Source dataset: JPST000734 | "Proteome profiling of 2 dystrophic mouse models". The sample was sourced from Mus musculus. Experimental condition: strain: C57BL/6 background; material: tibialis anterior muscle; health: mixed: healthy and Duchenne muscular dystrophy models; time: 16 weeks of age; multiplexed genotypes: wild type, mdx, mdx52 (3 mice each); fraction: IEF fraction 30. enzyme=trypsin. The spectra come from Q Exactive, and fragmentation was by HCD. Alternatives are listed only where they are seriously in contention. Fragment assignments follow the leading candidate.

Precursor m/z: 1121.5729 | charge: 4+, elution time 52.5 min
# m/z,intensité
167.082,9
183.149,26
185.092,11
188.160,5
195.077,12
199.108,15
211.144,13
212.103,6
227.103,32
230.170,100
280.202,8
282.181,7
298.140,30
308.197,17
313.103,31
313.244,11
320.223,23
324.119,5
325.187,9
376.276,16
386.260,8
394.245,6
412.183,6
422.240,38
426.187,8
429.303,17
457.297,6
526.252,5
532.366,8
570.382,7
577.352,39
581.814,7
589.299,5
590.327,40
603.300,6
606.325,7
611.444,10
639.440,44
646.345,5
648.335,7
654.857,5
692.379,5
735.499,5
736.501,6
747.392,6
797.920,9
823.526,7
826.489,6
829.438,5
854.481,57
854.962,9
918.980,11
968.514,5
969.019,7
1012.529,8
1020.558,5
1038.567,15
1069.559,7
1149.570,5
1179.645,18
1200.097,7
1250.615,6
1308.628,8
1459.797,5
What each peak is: intact tag (230.170), internal PIA (282.181), internal PEA (298.140), internal PPI (308.197), internal PIN (325.187), y(1) (376.276), internal NPEA (412.183), internal PPIN (422.240), internal PEAID (526.252), y(4) (577.352), y(9)-17^2 (581.814), y(9)^2 (590.327), internal PPRHD (603.300), internal PSPPIN (606.325), internal PPINPE (648.335), y(5) (692.379), y(11)^2 (747.392), y(12)^2 (797.920), a(5) (826.489), y(6) (829.438), b(5) (854.481), y(14)^2 (918.980), y(15)^2 (968.514), y(15)^2+i (969.019), b(7)-18 (1020.558), b(7) (1038.567), y(9) (1179.645), b(11) (1459.797)
Possible identities:
* (+229.16)-DPIAK(+100.02)PSPPINPEAIDTTC(+57.02)NSVELTWQPPRHDGGSK(+229.16) (confidence 40%)